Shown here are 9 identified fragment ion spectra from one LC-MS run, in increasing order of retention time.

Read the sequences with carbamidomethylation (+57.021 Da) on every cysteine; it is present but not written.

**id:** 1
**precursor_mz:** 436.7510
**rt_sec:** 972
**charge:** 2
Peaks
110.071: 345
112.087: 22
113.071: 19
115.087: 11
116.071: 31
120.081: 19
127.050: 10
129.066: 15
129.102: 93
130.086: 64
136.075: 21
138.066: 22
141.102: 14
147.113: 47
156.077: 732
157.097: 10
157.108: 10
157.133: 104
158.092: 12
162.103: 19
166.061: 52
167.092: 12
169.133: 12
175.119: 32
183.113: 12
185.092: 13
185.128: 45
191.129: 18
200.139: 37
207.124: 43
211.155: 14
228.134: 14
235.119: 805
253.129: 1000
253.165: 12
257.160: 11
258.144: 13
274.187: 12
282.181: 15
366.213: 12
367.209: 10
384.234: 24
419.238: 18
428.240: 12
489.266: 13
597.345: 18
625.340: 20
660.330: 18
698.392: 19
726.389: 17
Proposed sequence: NLRPSGTK (fairly high, 90%)
Elemental formula: C36H65N13O12
Error: -0.1 ppm
Matched peaks:
- 129.102: y1-H2O
- 130.086: y1-NH3
- 147.113: y1
- 200.139: a2
- 384.234: b3
- 112.087: Imm-R-NH3
- 625.340: b6
- 698.392: a7
- 597.345: a6
- 726.389: b7
- 228.134: b2
- 489.266: y5
- 428.240: p-NH3 2+
- 367.209: b3-NH3

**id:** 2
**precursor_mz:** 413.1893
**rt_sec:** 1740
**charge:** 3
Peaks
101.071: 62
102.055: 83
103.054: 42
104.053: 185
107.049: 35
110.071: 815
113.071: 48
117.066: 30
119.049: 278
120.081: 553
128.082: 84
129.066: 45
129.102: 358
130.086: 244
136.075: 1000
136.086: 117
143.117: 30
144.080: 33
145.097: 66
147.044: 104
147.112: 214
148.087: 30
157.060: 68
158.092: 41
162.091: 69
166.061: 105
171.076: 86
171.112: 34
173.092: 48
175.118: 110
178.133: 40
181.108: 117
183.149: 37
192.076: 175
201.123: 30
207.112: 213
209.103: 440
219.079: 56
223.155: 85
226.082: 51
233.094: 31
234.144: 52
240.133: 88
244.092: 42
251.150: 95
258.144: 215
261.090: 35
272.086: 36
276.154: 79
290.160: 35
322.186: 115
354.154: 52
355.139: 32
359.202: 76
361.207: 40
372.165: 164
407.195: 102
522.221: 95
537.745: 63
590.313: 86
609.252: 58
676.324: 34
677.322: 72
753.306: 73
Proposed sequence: YAHLGSSDMEK (high, 99%)
Elemental formula: C52H80N14O19S
Error: +1.3 ppm
Matched peaks:
- 136.075: Imm-Y
- 110.071: Imm-H
- 209.103: int(AH)
- 129.102: y1-H2O
- 130.086: y1-NH3
- 258.144: y2-H2O
- 147.112: y1
- 207.112: a2
- 104.053: Imm-M
- 372.165: b3
- 181.108: int(AH-CO)
- 322.186: int(AHL)
- 407.195: y3
- 251.150: int(HL)
- 522.221: y4
- 223.155: int(HL-CO)
- 102.055: Imm-E
- 276.154: y2
- 753.306: y7
- 537.745: y10 2+
- 609.252: y5
- 354.154: b3-H2O
- 261.090: int(ME)
- 171.112: int(LG)
- 233.094: int(ME-CO)
- 143.117: int(LG-CO)

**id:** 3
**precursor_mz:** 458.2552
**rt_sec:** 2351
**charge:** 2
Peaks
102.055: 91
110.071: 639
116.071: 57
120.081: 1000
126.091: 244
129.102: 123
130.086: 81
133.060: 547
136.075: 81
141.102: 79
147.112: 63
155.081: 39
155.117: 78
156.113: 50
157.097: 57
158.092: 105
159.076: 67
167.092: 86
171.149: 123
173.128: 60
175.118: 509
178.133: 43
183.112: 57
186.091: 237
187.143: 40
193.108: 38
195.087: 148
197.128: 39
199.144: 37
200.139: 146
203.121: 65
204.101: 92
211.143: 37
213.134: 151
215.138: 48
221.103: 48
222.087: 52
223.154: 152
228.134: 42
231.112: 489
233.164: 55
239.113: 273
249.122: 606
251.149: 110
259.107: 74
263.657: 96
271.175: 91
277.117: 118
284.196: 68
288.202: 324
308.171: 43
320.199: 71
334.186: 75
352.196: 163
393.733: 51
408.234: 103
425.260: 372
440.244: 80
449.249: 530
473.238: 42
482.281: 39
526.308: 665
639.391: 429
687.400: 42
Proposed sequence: EFLTHIR (high, 99%)
Elemental formula: C42H66N12O11
Error: -1.7 ppm
Matched peaks:
- 120.081: Imm-F
- 526.308: y4
- 110.071: Imm-H
- 249.122: a2
- 449.249: p-H2O 2+
- 175.118: y1
- 639.391: y5
- 425.260: y3
- 288.202: y2
- 239.113: int(TH)
- 352.196: int(LTH)
- 223.154: int(HI-CO)
- 277.117: b2
- 251.149: int(HI)
- 158.092: y1-NH3
- 408.234: y3-NH3
- 263.657: y4 2+
- 102.055: a1
- 271.175: y2-NH3
- 334.186: int(LTH-H2O)
- 259.107: b2-H2O
- 320.199: y5 2+
- 393.733: y6 2+
- 221.103: int(TH-H2O)
- 215.138: int(LT)
- 473.238: b4-H2O
- 187.143: int(LT-CO)
- 197.128: int(LT-H2O)

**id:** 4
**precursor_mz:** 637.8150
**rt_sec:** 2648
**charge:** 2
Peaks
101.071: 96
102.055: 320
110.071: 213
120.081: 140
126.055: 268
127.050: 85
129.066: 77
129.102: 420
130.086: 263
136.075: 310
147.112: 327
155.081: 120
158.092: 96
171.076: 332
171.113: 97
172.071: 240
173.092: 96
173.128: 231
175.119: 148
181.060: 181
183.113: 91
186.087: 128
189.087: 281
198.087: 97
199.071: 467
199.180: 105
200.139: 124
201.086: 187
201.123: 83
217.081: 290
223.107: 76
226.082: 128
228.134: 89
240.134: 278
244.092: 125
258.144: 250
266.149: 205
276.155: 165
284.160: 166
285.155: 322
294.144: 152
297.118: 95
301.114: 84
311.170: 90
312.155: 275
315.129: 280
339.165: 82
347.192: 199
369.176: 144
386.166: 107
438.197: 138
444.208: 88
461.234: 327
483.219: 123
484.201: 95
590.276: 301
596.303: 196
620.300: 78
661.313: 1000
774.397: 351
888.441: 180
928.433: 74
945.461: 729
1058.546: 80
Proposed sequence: ESIGNIAENAEK (high, 99%)
Elemental formula: C52H87N15O22
Error: +0.3 ppm
Matched peaks:
- 661.313: y6
- 945.461: y9
- 199.071: b2-H2O
- 129.102: y1-H2O
- 774.397: y7
- 461.234: y4
- 147.112: y1
- 285.155: int(IGN)
- 102.055: a1
- 590.276: y5
- 217.081: b2
- 189.087: a2
- 315.129: int(AEN)
- 312.155: b3-H2O
- 130.086: y1-NH3
- 258.144: y2-H2O
- 172.071: int(GN)
- 173.128: int(SI-CO)
- 347.192: y3
- 596.303: b6-H2O
- 201.086: int(AE)
- 888.441: y8
- 276.155: y2
- 369.176: b4-H2O
- 186.087: int(NA)
- 226.082: int(EN-H2O)
- 244.092: int(EN)
- 200.139: int(NI-CO)
- 483.219: b5-H2O
- 386.166: int(AENA)
- 171.113: int(IG)
- 158.092: int(NA-CO)
- 173.092: int(AE-CO)
- 484.201: b5-NH3
- 297.118: int(AEN-H2O)
- 183.113: int(SI-H2O)
- 228.134: int(NI)
- 444.208: y4-NH3
- 201.123: int(SI)
- 1058.546: y10
- 928.433: b9

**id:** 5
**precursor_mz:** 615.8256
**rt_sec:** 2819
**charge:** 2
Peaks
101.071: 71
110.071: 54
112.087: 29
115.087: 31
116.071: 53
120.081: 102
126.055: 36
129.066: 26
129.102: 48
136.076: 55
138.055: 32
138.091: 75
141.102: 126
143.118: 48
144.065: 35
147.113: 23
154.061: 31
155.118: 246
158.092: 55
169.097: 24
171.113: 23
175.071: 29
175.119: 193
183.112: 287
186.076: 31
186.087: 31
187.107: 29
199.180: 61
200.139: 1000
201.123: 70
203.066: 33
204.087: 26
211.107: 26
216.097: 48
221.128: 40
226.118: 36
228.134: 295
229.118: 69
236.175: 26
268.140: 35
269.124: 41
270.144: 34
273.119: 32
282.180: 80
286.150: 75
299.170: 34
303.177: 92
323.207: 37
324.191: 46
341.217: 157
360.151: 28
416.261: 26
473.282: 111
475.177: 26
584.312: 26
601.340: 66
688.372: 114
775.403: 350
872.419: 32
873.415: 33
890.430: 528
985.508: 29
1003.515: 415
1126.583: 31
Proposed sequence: NLLDSSQGIQR (high, 99%)
Elemental formula: C50H87N17O19
Error: +0.2 ppm
Matched peaks:
- 200.139: a2
- 890.430: y8
- 1003.515: y9
- 775.403: y7
- 228.134: b2
- 175.119: y1
- 341.217: b3
- 688.372: y6
- 473.282: y4
- 303.177: y2
- 286.150: y2-NH3
- 101.071: Imm-Q
- 201.123: int(LD-CO)
- 229.118: int(LD)
- 601.340: y5
- 158.092: y1-NH3
- 143.118: int(GI-CO)
- 216.097: int(SQ)
- 324.191: b3-NH3
- 323.207: b3-H2O
- 299.170: int(QGI)
- 873.415: y8-H2O 13C
- 203.066: int(DS)
- 273.119: int(SQG)
- 872.419: y8-H2O
- 186.087: int(QG)
- 985.508: y9-H2O
- 112.087: Imm-R-NH3
- 175.071: int(SS)
- 360.151: int(SSQG)
- 211.107: b2-NH3
- 416.261: y3
- 584.312: y5-NH3
- 171.113: int(GI)

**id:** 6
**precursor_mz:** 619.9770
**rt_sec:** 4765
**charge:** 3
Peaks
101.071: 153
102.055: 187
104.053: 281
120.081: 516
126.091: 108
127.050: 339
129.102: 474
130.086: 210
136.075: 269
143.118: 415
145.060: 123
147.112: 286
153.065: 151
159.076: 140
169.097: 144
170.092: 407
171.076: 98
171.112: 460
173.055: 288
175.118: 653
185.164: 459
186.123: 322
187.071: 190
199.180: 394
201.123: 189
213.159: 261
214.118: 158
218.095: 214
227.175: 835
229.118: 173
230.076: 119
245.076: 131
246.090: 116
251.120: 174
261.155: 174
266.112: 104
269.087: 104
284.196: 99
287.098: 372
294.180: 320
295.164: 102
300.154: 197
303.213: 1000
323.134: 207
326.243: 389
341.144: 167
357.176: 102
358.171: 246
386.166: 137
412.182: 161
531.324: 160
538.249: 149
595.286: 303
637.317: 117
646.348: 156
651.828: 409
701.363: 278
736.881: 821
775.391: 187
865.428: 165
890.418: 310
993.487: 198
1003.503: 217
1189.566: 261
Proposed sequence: GDNVAVIGELDEDLDKR (high, 99%)
Elemental formula: C77H128N22O31
Error: -1.3 ppm
Matched peaks:
- 303.213: y2
- 736.881: y13 2+
- 175.118: y1
- 651.828: y11 2+
- 287.098: b3
- 890.418: y7
- 595.286: y10 2+
- 173.055: b2
- 701.363: y12 2+
- 1189.566: y10
- 358.171: a4
- 1003.503: y8
- 300.154: int(IGE)
- 775.391: y6
- 102.055: Imm-E
- 531.324: y4
- 646.348: y5
- 386.166: b4
- 145.060: a2
- 269.087: b3-H2O
- 284.196: int(AVI)

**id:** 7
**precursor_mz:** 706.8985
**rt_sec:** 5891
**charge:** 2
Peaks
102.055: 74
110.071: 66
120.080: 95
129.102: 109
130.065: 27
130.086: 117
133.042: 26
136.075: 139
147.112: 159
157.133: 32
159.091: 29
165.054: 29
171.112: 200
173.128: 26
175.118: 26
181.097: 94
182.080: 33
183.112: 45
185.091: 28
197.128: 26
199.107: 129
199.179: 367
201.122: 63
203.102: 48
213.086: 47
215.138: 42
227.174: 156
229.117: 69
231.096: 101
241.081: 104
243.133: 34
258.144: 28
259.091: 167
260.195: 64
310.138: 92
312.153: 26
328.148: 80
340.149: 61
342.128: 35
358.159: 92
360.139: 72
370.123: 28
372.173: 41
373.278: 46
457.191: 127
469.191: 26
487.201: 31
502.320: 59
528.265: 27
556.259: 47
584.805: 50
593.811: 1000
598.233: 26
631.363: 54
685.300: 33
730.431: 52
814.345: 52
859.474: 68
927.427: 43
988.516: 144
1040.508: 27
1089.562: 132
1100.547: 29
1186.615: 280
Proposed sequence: ILPTEEVEELIK (high, 99%)
Elemental formula: C64H109N13O22
Error: +1.0 ppm
Matched peaks:
- 593.811: y10 2+
- 199.179: a2
- 1186.615: y10
- 171.112: int(PT-CO)
- 259.091: int(EE)
- 147.112: y1
- 227.174: b2
- 988.516: y8
- 1089.562: y9
- 199.107: int(PT)
- 457.191: int(PTEE)
- 130.086: y1-NH3
- 129.102: y1-H2O
- 241.081: int(EE-H2O)
- 231.096: int(TE)
- 181.097: int(PT-H2O)
- 310.138: int(PTE-H2O)
- 358.159: int(EEV)
- 328.148: int(PTE)
- 102.055: Imm-E
- 360.139: int(TEE)
- 229.117: int(EV)
- 859.474: y7
- 260.195: y2
- 201.122: int(EV-CO)
- 340.149: int(EEV-H2O)
- 502.320: y4
- 631.363: y5
- 730.431: y6
- 584.805: y10-H2O 2+
- 203.102: int(TE-CO)
- 213.086: int(TE-H2O)
- 556.259: int(PTEEV)
- 373.278: y3
- 215.138: int(EL-CO)
- 372.173: int(EEL)
- 342.128: int(TEE-H2O)
- 243.133: int(EL)
- 685.300: int(PTEEVE)
- 487.201: int(EEVE)
- 1040.508: b9

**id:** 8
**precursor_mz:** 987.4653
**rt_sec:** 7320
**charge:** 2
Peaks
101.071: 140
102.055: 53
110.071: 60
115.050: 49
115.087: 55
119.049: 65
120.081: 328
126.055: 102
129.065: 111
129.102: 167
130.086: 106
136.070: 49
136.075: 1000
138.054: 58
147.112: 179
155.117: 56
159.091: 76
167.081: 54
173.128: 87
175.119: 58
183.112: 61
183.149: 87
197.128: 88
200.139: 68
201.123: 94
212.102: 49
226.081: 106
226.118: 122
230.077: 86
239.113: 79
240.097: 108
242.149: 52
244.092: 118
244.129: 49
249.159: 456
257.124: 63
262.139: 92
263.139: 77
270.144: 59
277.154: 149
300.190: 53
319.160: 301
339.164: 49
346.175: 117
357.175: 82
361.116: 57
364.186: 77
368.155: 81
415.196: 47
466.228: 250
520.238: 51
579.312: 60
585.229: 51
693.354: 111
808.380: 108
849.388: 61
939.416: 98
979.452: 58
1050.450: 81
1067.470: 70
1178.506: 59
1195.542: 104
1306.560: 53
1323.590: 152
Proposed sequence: YLSSSIQQQMDNLFGDK (high, 99%)
Elemental formula: C85H132N22O30S
Error: -2.0 ppm
Matched peaks:
- 136.075: Imm-Y
- 249.159: a2
- 120.081: Imm-F
- 319.160: y3
- 466.228: y4
- 147.112: y1
- 129.102: y1-H2O
- 1323.590: y11
- 277.154: b2
- 101.071: Imm-Q
- 346.175: b3-H2O
- 693.354: y6
- 808.380: y7
- 130.086: y1-NH3
- 1195.542: y10
- 939.416: y8
- 201.123: int(LS)
- 262.139: y2
- 173.128: int(LS-CO)
- 230.077: int(DN)
- 1050.450: y9-NH3
- 364.186: b3
- 1067.470: y9
- 257.124: int(QQ)
- 849.388: y15 2+
- 183.112: int(LS-H2O)
- 579.312: y5
- 1178.506: y10-NH3
- 361.116: int(MDN)
- 1306.560: y11-NH3
- 242.149: int(IQ)
- 520.238: b5-H2O
- 244.129: y2-H2O

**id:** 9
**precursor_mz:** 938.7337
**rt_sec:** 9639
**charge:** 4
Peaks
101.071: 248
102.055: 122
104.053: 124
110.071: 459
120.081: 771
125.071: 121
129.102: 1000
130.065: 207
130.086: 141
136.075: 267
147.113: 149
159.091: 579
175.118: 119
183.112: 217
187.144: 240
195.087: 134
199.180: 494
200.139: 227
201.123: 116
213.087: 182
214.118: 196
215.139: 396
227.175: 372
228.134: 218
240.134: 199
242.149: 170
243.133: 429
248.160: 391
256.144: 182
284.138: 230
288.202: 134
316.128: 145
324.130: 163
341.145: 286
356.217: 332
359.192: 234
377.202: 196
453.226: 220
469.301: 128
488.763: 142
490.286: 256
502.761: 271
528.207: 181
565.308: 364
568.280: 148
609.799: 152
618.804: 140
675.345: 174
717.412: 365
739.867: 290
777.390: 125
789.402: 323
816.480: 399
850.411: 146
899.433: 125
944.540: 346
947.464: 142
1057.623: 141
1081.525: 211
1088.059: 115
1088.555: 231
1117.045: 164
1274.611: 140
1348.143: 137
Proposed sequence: KLEGHPDQVMTLEVWEKPWEDFLQVNILETK (high, 99%)
Elemental formula: C172H263N41O51S
Error: +2.4 ppm
Matched peaks:
- 129.102: y1-H2O
- 120.081: Imm-F
- 159.091: Imm-W
- 199.180: int(IL-CO)
- 110.071: Imm-H
- 243.133: int(LE)
- 816.480: y7
- 215.139: int(TL)
- 248.160: y2
- 227.175: int(IL)
- 717.412: y6
- 565.308: b5
- 944.540: y8
- 356.217: int(ILE)
- 789.402: b14 2+
- 739.867: b13 2+
- 341.145: int(PDQ)
- 502.761: b9 2+
- 490.286: y4
- 101.071: Imm-Q
- 187.144: int(TL-CO)
- 359.192: y3-H2O
- 1088.555: y17 2+ 13C
- 284.138: int(PW)
- 200.139: int(QV-CO)
- 453.226: b8 2+
- 228.134: int(QV)
- 377.202: y3
- 214.118: int(VN)
- 256.144: int(PW-CO)
- 213.087: int(PD)
- 528.207: int(PWED)
- 675.345: b12 2+
- 242.149: int(LQ)
- 324.130: int(EGH)
- 609.799: b11-H2O 2+
- 147.113: y1
- 568.280: b10 2+
- 316.128: int(WE)
- 130.086: y1-NH3
- 1057.623: y9
- 1274.611: b21 2+
- 618.804: b11 2+
- 1348.143: b22 2+
- 195.087: int(GH)
- 777.390: b7
- 104.053: Imm-M
- 102.055: Imm-E
- 1088.059: y17 2+

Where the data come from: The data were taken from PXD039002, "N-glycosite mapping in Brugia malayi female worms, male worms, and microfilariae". The sample analysed here came from Brugia malayi. Worm lysis in SDS/DTT, FASP trypsin digestion, optional Fbs1-GYR N-glycopeptide enrichment, PNGase F deglycosylation in 18O water; nanoLC C18 (Aurora 25 cm) 180 min gradient, Q Exactive, top-10 stepped-energy HCD, technical triplicates. The sample: material: microfilariae; time: microfilariae; treatment: PNGase F deglycosylation in 18O water; extract: total tryptic peptides (no enrichment). Digestion: trypsin. Fragmentation: HCD; instrument: Q Exactive.